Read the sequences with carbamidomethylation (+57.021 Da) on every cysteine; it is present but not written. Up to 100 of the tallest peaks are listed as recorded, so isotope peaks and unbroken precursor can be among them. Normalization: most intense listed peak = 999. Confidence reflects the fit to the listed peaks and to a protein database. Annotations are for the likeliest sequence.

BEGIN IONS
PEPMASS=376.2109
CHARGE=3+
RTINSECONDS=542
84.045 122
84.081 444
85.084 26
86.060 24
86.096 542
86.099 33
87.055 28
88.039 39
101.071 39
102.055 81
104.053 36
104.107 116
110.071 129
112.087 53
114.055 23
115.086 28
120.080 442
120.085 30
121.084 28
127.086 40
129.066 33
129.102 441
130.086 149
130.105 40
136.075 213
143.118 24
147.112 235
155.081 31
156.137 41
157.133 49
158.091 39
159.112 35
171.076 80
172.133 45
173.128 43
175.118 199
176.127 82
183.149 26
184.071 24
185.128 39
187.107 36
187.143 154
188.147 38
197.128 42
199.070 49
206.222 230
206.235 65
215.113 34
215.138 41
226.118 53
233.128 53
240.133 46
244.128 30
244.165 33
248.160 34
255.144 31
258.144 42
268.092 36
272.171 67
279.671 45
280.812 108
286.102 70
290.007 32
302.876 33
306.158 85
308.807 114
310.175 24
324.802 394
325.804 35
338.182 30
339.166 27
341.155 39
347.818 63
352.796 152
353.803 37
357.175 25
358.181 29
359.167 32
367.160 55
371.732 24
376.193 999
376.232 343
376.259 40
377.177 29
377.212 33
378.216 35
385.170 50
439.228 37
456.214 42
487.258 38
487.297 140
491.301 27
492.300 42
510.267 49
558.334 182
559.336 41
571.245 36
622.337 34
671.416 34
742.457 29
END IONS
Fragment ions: y_1 +R (175.118) | y_2 +P (272.171) | y_4 +SK (487.297) | y_5 +A (558.334) | y_5++ (279.671) | y_6 +I (671.416) | y_7 +A (742.457) | y_7++ (371.732) | b_2 +[Delta:H(2)C(2)]-DG (199.070) | b_3 +S (286.102) | b_4 +V (385.170) | y_1-NH3 (158.091) | y_2-NH3 (255.144) | b_3-H2O (268.092) | b_4-H2O (367.160) | a_1 (114.055) | a_2 (171.076) | a_4 (357.175) | int. GSV-H2O (226.118) | int. SVA-H2O (240.133) | int. GSV (244.128) | int. SVA (258.144) | imm(K-NH3) (84.081) | imm(L/I) (86.096) | imm(D) (88.039) | imm(R-NH3) (112.087) | imm(K-NH3) M+1 (85.084) | y_5 M+1 (559.336)
Best hit: [Delta:H(2)C(2)]-DGSVAIASKPR
Match probability: 70%

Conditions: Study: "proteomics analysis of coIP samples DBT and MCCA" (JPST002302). Sample source (organism): Mus musculus. Conditions of this sample: treatment: anti-DBT antibody pull-down. Proteins were subjected to digestion with trypsin. For these measurements the instrument was Q Exactive and fragmentation was done by HCD.